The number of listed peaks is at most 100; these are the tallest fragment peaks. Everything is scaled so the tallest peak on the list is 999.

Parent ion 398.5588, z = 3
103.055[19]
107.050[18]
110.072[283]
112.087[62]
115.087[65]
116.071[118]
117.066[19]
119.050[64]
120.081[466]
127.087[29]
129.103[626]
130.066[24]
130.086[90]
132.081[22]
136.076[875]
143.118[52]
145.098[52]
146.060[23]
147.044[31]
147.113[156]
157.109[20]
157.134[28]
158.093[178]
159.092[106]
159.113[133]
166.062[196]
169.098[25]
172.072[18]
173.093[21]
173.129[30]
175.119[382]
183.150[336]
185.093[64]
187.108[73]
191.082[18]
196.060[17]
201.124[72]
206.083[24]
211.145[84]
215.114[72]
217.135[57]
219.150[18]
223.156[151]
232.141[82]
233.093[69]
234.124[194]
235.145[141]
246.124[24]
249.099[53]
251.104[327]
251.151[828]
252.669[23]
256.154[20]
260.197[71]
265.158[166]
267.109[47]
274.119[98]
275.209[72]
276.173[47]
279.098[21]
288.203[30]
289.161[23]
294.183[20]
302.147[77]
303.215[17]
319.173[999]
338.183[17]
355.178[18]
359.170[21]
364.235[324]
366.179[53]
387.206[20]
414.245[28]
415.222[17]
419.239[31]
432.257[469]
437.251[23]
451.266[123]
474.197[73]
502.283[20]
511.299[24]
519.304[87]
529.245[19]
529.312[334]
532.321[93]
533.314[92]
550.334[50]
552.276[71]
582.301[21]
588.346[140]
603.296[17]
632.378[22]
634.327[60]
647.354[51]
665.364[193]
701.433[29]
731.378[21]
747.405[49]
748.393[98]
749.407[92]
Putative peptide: IHISVDPLSGR
ID confidence: 99%
Elemental formula: C52H88N16O16; Calculated mass: 1192.6564 Da; Intensity explained: 51%; Bonds covered: 9 of 10; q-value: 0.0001; Observed mass: 1192.655 Da
Fragment matches: 175.119 -> y1 +R; 232.141 -> y2 +G; 319.173 -> y3 +S; 432.257 -> y4 +L; 529.312 -> y5 +P; 265.158 -> y5^2+; 251.151 -> b2 +IH; 364.235 -> b3 +I; 451.266 -> b4 +S; 550.334 -> b5 +V; 665.364 -> b6 +D; 157.109 -> y1-H2O; 158.093 -> y1-NH3; 215.114 -> y2-NH3; 302.147 -> y3-NH3; 414.245 -> y4-H2O; 511.299 -> y5-H2O; 256.154 -> y5-H2O^2+; 217.135 -> b4-H2O^2+; 532.321 -> b5-H2O; 647.354 -> b6-H2O; 223.156 -> a2; 159.113 -> int(SV-CO); 169.098 -> int(SV-H2O); 173.129 -> int(IS-CO); 183.150 -> int(PL-CO); 187.108 -> int(SV); 201.124 -> int(IS); 211.145 -> int(PL); 338.183 -> int(HIS); 415.222 -> int(ISVD); 437.251 -> int(HISV); 110.072 -> Imm-H; 112.087 -> Imm-R-NH3

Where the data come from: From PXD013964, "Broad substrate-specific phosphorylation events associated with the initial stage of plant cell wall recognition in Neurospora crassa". The analysed material came from Neurospora crassa. Sample conditions: strain: FGSC 2489; genotype: wild type; medium: Vogel's salts, pre-grown on 2% sucrose; treatment: D-xylose; dose: 2 mM; time: 2 minute. Proteins were digested with trypsin. Instrument for these spectra: Q Exactive.